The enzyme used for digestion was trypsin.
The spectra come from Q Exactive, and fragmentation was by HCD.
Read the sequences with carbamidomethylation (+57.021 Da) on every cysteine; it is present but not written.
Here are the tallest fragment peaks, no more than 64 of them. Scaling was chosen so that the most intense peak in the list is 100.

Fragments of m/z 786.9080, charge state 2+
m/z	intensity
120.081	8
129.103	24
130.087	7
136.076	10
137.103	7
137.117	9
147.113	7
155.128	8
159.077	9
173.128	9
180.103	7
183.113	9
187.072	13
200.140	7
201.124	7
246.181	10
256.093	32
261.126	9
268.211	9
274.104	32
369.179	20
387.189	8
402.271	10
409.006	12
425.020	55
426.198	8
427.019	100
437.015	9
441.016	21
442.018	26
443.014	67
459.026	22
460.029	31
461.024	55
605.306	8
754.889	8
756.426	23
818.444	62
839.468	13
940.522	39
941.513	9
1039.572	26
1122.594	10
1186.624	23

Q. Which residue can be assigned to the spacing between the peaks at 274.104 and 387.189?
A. Taking the difference yields 113.085, in agreement with leucine or isoleucine (L/I), residue mass 113.084.

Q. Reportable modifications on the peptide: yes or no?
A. Yes: oxidation on M5 and a heavy SILAC label on K15.

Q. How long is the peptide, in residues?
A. 15 residues long.

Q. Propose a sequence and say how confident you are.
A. DASLM[+15.9949]VTNDGATILK[+8.0142], 99%

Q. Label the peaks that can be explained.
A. y1 +K[+8.0142] at 155.13, y2 +L at 268.21, y8 at 839.47, y9 +T at 940.52, y11 +M[+15.9949]V at 1186.62, b2 +DA at 187.07, b3 +S at 274.10, b4 +L at 387.19, y1-H2O at 137.12, b3-H2O at 256.09, b4-H2O at 369.18, a2 at 159.08

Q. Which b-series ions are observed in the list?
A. b2, b3 and b4.